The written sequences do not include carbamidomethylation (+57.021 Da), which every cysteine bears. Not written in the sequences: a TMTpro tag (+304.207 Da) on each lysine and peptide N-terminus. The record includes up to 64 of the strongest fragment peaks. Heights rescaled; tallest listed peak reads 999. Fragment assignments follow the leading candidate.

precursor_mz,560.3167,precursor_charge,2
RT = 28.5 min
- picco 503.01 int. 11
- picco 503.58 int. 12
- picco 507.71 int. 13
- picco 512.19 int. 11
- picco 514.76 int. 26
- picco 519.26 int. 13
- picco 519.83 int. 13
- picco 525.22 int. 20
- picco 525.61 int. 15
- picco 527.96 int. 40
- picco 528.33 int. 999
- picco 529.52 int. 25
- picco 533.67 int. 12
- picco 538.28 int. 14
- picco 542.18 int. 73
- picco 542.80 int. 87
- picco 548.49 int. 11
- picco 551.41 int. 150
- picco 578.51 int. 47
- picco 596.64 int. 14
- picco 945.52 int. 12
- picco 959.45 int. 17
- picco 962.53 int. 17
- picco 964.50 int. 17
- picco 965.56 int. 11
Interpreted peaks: 551.41 = p-H2O^2
Peptide call: GM(ox)VHTVR
Posterior probability: 90%
Mods: oxidation on M2; Chemical formula: C41[13C]7H83N13[15N]2O13S; Calculated monoisotopic mass: 1118.6191 Da; Mass error: -0.2 ppm; Matched intensity: 9%; Cleavages seen: 0 of 6; Source protein: Large ribosomal subunit protein uL30 (rpmD, A0A291QDP3); Residues: 45-51; Taxon: Streptomyces formicae; Residues the ladder does not order: G1-R7

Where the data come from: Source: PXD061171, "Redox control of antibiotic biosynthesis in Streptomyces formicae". The specimen is from Streptomyces formicae. Sample conditions: material: whole-cell biomass; medium: SFM agar; time: 5 days growth. Protein digestion was performed with trypsin. Instrument used: Orbitrap Eclipse. Fragmentation used: CID. Fragment tolerance: 0.5 m/z.